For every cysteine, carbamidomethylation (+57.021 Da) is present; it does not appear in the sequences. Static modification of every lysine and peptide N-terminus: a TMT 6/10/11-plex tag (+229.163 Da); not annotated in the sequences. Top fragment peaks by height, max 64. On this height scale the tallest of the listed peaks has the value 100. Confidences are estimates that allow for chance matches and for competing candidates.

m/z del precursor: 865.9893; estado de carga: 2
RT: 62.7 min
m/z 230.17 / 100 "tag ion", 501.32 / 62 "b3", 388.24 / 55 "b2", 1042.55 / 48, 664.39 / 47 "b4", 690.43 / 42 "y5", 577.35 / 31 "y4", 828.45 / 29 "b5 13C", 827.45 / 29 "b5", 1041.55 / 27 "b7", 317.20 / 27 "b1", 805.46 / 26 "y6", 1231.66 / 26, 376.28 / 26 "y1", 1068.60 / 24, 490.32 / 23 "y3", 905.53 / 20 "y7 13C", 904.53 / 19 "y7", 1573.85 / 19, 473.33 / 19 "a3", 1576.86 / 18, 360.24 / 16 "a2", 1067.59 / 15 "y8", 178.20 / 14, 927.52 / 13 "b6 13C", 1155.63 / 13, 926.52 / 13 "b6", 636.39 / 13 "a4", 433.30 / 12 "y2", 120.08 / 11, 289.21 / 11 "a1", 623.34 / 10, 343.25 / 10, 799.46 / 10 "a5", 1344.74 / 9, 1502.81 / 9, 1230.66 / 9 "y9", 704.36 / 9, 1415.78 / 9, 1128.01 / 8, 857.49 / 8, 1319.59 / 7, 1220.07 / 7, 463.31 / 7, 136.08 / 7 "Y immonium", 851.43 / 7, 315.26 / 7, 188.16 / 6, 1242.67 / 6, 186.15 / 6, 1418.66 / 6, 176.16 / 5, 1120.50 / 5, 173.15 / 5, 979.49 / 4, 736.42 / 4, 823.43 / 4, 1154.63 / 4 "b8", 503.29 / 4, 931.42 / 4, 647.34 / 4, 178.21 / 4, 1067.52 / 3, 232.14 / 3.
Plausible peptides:
* SALYYVDLSGGK | 0.99
PTMs: only the fixed ones | Monoisotopic mass: 1729.9656 Da | Intensity explained: 67% | Backbone bonds with an ion: 11 of 11 | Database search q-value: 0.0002 | Source protein: Acylamino-acid-releasing enzyme (Apeh, Q8R146) | Measured neutral mass: 1729.964 Da | Residues whose order the peaks leave open: none

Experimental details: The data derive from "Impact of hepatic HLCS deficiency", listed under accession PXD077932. The biological source of the sample is Mus musculus. Sample details: run type: fraction series; material: liver; genotype: Hlcs floxed; time: 24 h fasted; tmt mix: eGFP-injected control and iCre-injected Hlcs liver knockout; fraction: 10. Proteolysis was carried out with trypsin. MS instrument: Orbitrap Fusion Lumos | fragmentation: HCD.